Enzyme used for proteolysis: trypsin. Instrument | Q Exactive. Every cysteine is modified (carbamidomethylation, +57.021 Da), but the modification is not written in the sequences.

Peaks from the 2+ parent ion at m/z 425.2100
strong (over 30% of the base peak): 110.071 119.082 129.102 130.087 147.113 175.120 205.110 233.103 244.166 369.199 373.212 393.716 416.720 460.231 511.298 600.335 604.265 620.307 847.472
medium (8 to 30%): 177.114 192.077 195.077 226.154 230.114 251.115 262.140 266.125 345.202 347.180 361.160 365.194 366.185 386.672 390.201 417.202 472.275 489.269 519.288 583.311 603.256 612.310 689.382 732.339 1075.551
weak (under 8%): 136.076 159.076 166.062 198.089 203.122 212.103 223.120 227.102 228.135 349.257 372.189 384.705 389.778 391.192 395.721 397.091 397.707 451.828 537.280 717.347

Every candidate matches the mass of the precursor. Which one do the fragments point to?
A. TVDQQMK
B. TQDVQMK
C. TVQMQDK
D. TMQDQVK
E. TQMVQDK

E, which is TQMVQDK.

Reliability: 98%
Annotation:
  129.10 y_1-H2O
  130.09 y_1-NH3
  147.11 y_1
  212.10 b_2-H2O
  230.11 b_2
  262.14 y_2
  361.16 b_3
  372.19 y_3-H2O
  390.20 y_3
  460.23 b_4
  489.27 y_4
  620.31 y_5